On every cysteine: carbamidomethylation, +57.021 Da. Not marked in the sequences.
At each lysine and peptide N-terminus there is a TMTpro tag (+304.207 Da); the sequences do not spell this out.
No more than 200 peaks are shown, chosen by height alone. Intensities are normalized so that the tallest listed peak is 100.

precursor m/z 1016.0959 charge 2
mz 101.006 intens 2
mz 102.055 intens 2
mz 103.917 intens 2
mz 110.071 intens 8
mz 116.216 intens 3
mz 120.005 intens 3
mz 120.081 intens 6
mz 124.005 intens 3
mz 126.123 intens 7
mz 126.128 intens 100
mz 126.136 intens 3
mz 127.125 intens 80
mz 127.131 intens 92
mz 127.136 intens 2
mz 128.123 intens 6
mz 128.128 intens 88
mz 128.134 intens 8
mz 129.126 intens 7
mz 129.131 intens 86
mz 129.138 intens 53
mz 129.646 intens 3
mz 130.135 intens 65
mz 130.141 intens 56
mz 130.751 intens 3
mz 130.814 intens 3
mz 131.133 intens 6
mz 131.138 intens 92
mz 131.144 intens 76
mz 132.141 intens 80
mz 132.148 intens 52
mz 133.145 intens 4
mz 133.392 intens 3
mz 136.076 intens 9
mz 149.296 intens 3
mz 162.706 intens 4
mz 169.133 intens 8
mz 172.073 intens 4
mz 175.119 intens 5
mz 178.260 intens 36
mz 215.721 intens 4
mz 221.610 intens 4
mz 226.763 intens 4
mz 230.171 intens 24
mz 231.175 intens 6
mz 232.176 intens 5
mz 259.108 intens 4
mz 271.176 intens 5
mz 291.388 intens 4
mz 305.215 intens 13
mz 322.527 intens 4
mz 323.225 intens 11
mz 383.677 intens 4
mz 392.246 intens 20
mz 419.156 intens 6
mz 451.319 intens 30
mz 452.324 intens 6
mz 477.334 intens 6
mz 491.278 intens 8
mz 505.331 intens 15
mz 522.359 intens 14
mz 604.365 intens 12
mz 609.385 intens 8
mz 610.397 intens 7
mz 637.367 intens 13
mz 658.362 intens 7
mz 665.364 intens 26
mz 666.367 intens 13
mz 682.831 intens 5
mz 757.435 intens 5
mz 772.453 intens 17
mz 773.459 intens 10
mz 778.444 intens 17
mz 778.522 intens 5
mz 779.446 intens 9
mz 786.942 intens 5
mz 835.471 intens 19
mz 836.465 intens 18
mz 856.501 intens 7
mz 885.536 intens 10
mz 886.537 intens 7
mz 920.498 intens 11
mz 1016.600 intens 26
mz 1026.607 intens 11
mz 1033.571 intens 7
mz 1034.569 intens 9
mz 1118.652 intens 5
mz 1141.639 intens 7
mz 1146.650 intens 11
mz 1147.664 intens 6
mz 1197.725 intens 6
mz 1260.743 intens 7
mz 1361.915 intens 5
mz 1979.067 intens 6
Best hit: SLCLGPTLIYSAK (prob. 0.99)
PTMs: only the fixed ones; Theoretical neutral mass: 2030.1731 Da; Mass error: +2.0 ppm; Backbone bonds with an ion: 11 of 12; Source protein: Succinate dehydrogenase cytochrome b560 subunit, mitochondrial (Sdhc, Q9CZB0); Species: Mus musculus; Observed mass: 2030.177 Da
Assigned peaks: tag reporter (126.128), tag reporter (131.138), tag reporter (127.131), tag reporter (128.128), tag reporter (129.131), tag reporter (127.125), tag reporter (132.141), tag reporter (131.144), tag reporter (130.135), tag reporter (130.141), tag reporter (129.138), tag reporter (132.148), y1 (451.319), b3 (665.364), b1 (392.246), b5 (835.471), y4 (772.453), b4 (778.444), b2 (505.331), y2 (522.359), tag ion (305.215), b3 13C (666.367), a3 (637.367), b8 (1146.650), y4 13C (773.459), y5 (885.536), Y immonium (136.076), b7 13C (1034.569), b4 13C (779.446), y3 (609.385), tag reporter (128.134), b7 (1033.571), tag reporter (126.123), y5 13C (886.537), tag reporter (129.126), a2 (477.334), tag reporter (128.123), tag reporter (131.133), y1 13C (452.324), a8 (1118.652), tag reporter (133.145), tag reporter (126.136), tag reporter (127.136)

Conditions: Taxon: Mus musculus. Sample conditions: material: heart. Protease for the digest: trypsin. The instrument in this experiment was Orbitrap Fusion Lumos; ions were fragmented by HCD.